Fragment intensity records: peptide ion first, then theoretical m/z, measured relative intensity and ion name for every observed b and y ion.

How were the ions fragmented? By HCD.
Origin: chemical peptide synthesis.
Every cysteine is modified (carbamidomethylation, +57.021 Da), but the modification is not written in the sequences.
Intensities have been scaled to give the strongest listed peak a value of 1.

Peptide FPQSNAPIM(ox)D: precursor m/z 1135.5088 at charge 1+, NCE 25
281.080/0.078 = y2
373.187/0.024 = b3
460.219/0.025 = b4
491.217/0.782 = y4
562.254/0.239 = y5
574.262/0.090 = b5
645.299/1.000 = b6
676.297/0.053 = y6
742.352/0.017 = b7
763.329/0.089 = y7
855.436/0.196 = b8
891.388/0.082 = y8
988.440/0.106 = y9
1002.471/0.139 = b9

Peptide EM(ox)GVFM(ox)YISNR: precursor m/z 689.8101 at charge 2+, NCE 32
175.119/0.155 = y1
277.085/0.224 = b2
289.162/0.142 = y2
334.107/0.155 = b3
376.194/0.905 = y3
400.192/0.019 = y6++
433.175/0.079 = b4
473.726/0.107 = y7++
489.278/0.437 = y4
625.289/0.019 = y10++
652.341/0.876 = y5
799.377/0.494 = y6
890.342/0.018 = b7
946.445/1.000 = y7
1045.514/0.079 = y8
1102.535/0.436 = y9

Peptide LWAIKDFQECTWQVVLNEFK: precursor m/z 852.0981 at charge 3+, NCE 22
147.113/0.129 = y1
294.181/0.249 = y2
300.171/0.513 = b2
371.208/0.249 = b3
423.224/0.142 = y3
484.292/0.159 = b4
488.777/0.123 = y8++
501.774/0.041 = b8++
537.267/0.516 = y4
566.295/0.089 = b9++
581.816/0.276 = y9++
612.387/0.043 = b5
632.340/0.129 = y10++
646.311/0.102 = b10++
650.351/0.552 = y5
696.834/0.201 = b11++
712.356/0.102 = y11++
727.414/0.034 = b6
749.419/1.000 = y6
776.877/0.130 = y12++
789.874/0.223 = b12++
840.906/0.053 = y13++
848.488/0.859 = y7
853.903/0.637 = b13++
874.482/0.079 = b7
903.438/0.624 = b14++
952.972/0.209 = b15++
976.546/0.705 = y8
1002.541/0.125 = b8
1009.514/0.084 = b16++
1036.001/0.078 = y16++
1066.535/0.025 = b17++
1092.543/0.059 = y17++
1128.062/0.449 = y18++
1131.057/0.080 = b18++
1131.583/0.220 = b9
1162.625/0.279 = y9
1221.102/0.032 = y19++
1263.673/0.132 = y10
1291.614/0.075 = b10
1392.662/0.165 = b11
1423.704/0.036 = y11
1578.741/0.074 = b12

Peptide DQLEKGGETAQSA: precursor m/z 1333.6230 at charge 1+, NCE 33
244.093/1.000 = b2
305.146/0.068 = y3
357.177/0.684 = b3
486.219/0.409 = b4
614.314/0.175 = b5
671.336/0.289 = b6
720.316/0.056 = y8
728.357/0.177 = b7
848.411/0.621 = y9
857.400/0.377 = b8
958.448/0.143 = b9
977.453/0.204 = y10
1029.485/0.181 = b10
1090.537/0.102 = y11
1157.543/0.221 = b11
1218.596/0.095 = y12
1244.575/0.099 = b12

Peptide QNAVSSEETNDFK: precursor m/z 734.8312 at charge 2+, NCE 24
147.113/0.032 = y1
243.109/0.143 = b2
294.181/0.113 = y2
314.146/0.266 = b3
409.208/0.019 = y3
413.214/0.148 = b4
500.246/0.018 = b5
523.251/0.045 = y4
578.262/0.037 = y10++
587.278/0.021 = b6
624.299/0.081 = y5
753.341/0.085 = y6
882.384/0.110 = y7
969.416/0.313 = y8
1056.448/1.000 = y9
1155.516/0.267 = y10
1175.481/0.023 = b11
1226.554/0.196 = y11
1340.596/0.020 = y12